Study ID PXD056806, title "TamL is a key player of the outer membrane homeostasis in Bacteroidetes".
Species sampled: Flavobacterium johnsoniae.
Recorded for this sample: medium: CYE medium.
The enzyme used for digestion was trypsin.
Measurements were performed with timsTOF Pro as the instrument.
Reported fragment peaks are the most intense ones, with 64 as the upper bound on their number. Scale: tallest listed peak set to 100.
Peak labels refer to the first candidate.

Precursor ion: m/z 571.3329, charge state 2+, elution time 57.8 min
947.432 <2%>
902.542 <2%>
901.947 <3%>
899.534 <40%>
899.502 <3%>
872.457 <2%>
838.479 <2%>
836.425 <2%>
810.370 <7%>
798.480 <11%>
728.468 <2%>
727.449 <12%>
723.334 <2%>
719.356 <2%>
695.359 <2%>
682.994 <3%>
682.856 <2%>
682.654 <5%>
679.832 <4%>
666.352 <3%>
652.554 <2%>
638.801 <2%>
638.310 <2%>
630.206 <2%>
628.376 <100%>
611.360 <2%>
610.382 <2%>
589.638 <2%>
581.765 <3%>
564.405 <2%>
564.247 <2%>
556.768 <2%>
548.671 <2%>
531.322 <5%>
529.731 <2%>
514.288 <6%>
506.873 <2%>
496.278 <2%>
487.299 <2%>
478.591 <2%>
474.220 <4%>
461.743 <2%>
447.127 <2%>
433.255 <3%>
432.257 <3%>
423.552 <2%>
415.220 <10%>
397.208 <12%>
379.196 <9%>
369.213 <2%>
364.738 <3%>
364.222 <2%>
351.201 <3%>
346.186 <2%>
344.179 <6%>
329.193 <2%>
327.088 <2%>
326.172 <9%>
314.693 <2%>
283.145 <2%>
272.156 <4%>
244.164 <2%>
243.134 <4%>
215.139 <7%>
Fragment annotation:
- 215.139: a2
- 243.134: b2
- 314.693: y6^2
- 326.172: b3-18
- 344.179: b3
- 364.222: y7^2
- 369.213: internal TAVP
- 397.208: b4-18
- 415.220: b4
- 432.257: y4
- 496.278: b5-18
- 514.288: b5
- 531.322: y5
- 611.360: y6-17
- 628.376: y6
- 727.449: y7
- 798.480: y8
- 899.534: y9
Best candidate: EITAVPVLGSR
Estimated confidence: secure
PTMs: none
Calculated mass: 1140.6503 Da
Matched intensity: 67%
Bond coverage: 6 of 10
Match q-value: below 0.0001
Organism: Flavobacterium johnsoniae
Precursor neutral mass: 1140.651 Da